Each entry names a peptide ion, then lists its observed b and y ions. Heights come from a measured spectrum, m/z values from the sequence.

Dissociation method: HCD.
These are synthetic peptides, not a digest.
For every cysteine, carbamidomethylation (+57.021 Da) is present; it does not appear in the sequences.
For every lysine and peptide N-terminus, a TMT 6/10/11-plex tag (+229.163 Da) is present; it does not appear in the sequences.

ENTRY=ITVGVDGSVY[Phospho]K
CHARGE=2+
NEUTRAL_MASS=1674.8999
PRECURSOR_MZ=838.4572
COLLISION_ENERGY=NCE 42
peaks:
(343.254 : 999) b1
(376.276 : 759) y1
(444.302 : 869) b2
(543.370 : 280) b3
(600.392 : 470) b4
(619.305 : 290) y2
(699.460 : 100) b5
(718.374 : 110) y3
(805.406 : 50) y4
(814.487 : 260) b6
(862.427 : 280) y5
(871.509 : 50) b7
(958.541 : 100) b8
(977.454 : 90) y6
(1057.609 : 40) b9
(1076.523 : 20) y7
(1133.544 : 60) y8
$$$$

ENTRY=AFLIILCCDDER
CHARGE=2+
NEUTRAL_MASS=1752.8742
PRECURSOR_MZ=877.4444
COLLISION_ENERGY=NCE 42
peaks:
(175.119 : 460) y1
(301.207 : 559) b1
(304.162 : 999) y2
(419.188 : 210) y3
(448.276 : 639) b2
(534.215 : 40) y4
(561.360 : 629) b3
(674.444 : 450) b4
(694.246 : 30) y5
(787.528 : 160) b5
(854.277 : 40) y6
(900.612 : 40) b6
(967.361 : 60) y7
(1080.445 : 70) y8
(1193.529 : 50) y9
(1306.613 : 20) y10
(1453.681 : 20) y11
$$$$

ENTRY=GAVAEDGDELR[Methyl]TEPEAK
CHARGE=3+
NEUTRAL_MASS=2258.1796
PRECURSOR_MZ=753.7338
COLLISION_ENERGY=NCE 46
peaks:
(287.192 : 569) b1
(337.208 : 50) y4^2
(358.229 : 999) b2
(376.276 : 380) y1
(447.313 : 519) y2
(457.297 : 689) b3
(528.334 : 410) b4
(576.355 : 110) y3
(593.853 : 30) y8^2
(657.377 : 200) b5
(658.375 : 170) y9^2
(673.408 : 509) y4
(772.404 : 250) b6
(802.451 : 40) y5
(829.425 : 80) b7
(903.498 : 90) y6
(944.452 : 270) b8
(1073.495 : 100) b9
$$$$

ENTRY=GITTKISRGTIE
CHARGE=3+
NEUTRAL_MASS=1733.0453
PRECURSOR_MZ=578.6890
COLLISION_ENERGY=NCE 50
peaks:
(148.060 : 310) y1
(261.145 : 170) y2
(287.192 : 999) b1
(400.276 : 529) b2
(480.318 : 679) b5^2
(501.323 : 310) b3
(536.860 : 200) b6^2
(575.315 : 60) y5
(580.376 : 140) b7^2
(602.371 : 200) b4
(617.372 : 60) y9^2
(662.347 : 110) y6
(667.896 : 20) y10^2
(724.438 : 60) y11^2
(775.431 : 70) y7
(1132.689 : 20) y8
$$$$